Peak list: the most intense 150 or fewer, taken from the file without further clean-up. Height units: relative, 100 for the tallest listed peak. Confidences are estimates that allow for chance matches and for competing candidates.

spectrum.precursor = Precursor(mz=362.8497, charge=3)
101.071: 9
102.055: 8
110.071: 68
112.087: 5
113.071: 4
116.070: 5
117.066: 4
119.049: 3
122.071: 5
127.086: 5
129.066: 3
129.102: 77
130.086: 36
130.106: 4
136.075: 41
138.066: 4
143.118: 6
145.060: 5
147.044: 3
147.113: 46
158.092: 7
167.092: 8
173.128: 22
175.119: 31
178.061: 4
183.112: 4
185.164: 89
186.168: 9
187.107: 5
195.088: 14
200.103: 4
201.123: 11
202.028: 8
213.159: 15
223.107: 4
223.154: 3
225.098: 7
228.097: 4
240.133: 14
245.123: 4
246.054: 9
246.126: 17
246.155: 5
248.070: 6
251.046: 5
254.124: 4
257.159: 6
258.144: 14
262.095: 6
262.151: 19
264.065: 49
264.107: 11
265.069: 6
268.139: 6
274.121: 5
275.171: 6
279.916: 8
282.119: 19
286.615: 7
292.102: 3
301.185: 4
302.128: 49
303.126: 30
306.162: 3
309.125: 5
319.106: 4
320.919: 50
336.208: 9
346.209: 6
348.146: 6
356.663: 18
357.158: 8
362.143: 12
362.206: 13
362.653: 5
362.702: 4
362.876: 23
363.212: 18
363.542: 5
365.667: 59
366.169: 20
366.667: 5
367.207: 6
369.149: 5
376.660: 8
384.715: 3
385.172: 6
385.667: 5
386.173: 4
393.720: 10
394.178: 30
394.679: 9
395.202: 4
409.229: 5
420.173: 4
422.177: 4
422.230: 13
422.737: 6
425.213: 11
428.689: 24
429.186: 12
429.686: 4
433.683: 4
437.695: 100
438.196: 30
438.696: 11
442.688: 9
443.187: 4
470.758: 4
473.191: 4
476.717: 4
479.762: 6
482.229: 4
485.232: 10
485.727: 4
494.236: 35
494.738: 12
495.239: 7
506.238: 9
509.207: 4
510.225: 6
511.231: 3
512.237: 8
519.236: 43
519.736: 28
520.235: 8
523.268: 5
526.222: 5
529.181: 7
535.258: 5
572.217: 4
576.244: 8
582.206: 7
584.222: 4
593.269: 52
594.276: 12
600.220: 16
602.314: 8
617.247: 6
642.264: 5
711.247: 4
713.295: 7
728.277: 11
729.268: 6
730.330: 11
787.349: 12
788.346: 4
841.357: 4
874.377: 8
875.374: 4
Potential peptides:
* VLSGHSC[Carbamidomethyl]AQK (0.99)
Formula: C44H75N15O15S | Theoretical neutral mass: 1085.5288 Da | Matched intensity: 53% | Bonds covered: 9 of 9 | Neutral mass: 1085.527 Da
Assigned peaks:
101.07	imm. Q
110.07	imm. H
117.07	int(SG-CO)
129.10	y1-H2O
130.09	y1-NH3
130.11	y1-H2O 13C
145.06	int(SG)
147.11	y1
167.09	int(GH-CO)
173.13	int(LS-CO)
183.11	int(LS-H2O)
185.16	a2
186.17	a2 13C
195.09	int(GH)
200.10	int(AQ)
201.12	int(LS)
213.16	b2
225.10	int(HS)
248.07	int(SC[Carbamidomethyl])
257.16	y2-H2O
258.14	y2-NH3
264.11	int(SGH-H2O)
275.17	y2
282.12	int(SGH)
319.11	int(SC[Carbamidomethyl]A)
346.21	y3
356.66	y6-H2O²⁺
357.16	y6-NH3²⁺
365.67	y6²⁺
366.17	y6²⁺ 13C
366.67	y6²⁺ 13C2
369.15	int(SGHS)
385.17	y7-H2O²⁺
385.67	y7-NH3²⁺
394.18	y7²⁺
394.68	y7²⁺ 13C
395.20	int(LSGH)
428.69	y8-H2O²⁺
437.70	y8²⁺
438.20	y8²⁺ 13C
438.70	y8²⁺ 13C2
485.23	y9-H2O²⁺
494.24	y9²⁺
494.74	y9²⁺ 13C
495.24	y9²⁺ 13C2
506.24	y4
576.24	y5-NH3
593.27	y5
594.28	y5 13C
713.30	y6-NH3
730.33	y6
787.35	y7
788.35	y7 13C
874.38	y8
875.37	y8 13C

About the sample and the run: Species of origin: Homo sapiens. The technique used to fragment the peptides was HCD.